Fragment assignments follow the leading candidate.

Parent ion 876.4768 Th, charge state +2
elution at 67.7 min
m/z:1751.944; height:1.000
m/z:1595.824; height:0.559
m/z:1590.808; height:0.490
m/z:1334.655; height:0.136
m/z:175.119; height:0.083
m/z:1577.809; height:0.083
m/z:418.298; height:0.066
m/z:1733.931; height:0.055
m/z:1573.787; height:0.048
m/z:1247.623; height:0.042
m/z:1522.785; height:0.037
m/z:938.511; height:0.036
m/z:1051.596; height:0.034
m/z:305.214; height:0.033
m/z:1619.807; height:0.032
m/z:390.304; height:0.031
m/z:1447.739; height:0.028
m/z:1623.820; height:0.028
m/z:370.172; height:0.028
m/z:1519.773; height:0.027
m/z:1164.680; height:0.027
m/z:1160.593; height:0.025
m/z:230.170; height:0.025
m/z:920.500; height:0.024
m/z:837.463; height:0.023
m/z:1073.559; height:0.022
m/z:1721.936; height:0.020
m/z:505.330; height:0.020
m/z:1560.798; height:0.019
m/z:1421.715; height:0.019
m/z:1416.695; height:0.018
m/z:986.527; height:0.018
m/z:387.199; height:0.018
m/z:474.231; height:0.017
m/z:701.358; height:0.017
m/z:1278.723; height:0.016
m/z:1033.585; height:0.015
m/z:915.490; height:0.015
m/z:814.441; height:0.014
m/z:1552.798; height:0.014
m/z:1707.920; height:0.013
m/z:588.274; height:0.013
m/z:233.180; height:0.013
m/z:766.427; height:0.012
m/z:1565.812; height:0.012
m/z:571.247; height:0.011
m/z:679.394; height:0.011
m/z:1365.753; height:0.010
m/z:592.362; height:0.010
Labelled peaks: 175.119 is y1 | 305.214 is tag ion | 370.172 is y3-NH3 | 387.199 is y3 | 390.304 is a1 | 418.298 is b1 | 474.231 is y4 | 505.330 is b2 | 571.247 is y5-NH3 | 588.274 is y5 | 592.362 is b3 | 679.394 is b4 | 701.358 is y6 | 766.427 is b5 | 814.441 is y7 | 837.463 is b6 | 915.490 is y8 | 920.500 is b7-H2O | 938.511 is b7 | 986.527 is y9 | 1033.585 is b8-H2O | 1051.596 is b8 | 1073.559 is y10 | 1160.593 is y11 | 1164.680 is b9 | 1247.623 is y12 | 1278.723 is b10 | 1334.655 is y13 | 1365.753 is b11 | 1560.798 is b13-NH3 | 1751.944 is parent
Sequence: (+304.21)-LSSSSATLLNSPDR (very strong)
Chemical formula: C67[13C]7H127N19[15N]2O27; Mass error: +0.3 ppm; Matched intensity: 55%; Backbone bonds with an ion: 12 of 13; Residues whose order the peaks leave open: P12-D13

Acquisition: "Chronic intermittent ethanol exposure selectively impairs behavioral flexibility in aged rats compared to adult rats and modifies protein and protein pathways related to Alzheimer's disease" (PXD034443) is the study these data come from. Sample organism: Rattus norvegicus. Proteolysis was carried out with trypsin. The measurements were made on Q Exactive HF.